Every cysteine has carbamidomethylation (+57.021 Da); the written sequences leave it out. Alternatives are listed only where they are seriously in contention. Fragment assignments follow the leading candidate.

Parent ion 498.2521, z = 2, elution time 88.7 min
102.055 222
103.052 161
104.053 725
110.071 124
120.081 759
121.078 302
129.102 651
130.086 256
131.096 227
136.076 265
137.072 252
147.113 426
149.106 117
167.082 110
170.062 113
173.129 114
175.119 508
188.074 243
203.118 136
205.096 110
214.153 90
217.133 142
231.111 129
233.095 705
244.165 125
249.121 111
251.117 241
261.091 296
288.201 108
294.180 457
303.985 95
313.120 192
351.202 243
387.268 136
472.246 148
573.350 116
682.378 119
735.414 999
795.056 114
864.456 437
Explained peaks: 735.41 y6; 104.05 imm(M); 233.10 a2; 175.12 y1; 864.46 y7; 261.09 b2; 136.08 imm(Y); 102.06 imm(E); 387.27 y3; 288.20 y2
Possible sequences: {"MEGYQVLR": "firm, 98%"}
PTMs: none; Monoisotopic mass: 994.4906 Da; Mass error: -1.0 ppm; Intensity explained: 41%; Cleavages seen: 5 of 7; Order not fixed by the main ion series: G3-Q5

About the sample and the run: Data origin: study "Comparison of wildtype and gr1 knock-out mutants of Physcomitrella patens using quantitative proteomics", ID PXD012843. The sample derives from Physcomitrium patens. Recorded for this sample: material: protonema; treatment: low light; mixed genotypes: wild type background (plastid roGFP2 sensor line) and gr1 knockout. Enzyme used for proteolysis: trypsin. Precursors were fragmented using HCD; instrument: Q Exactive.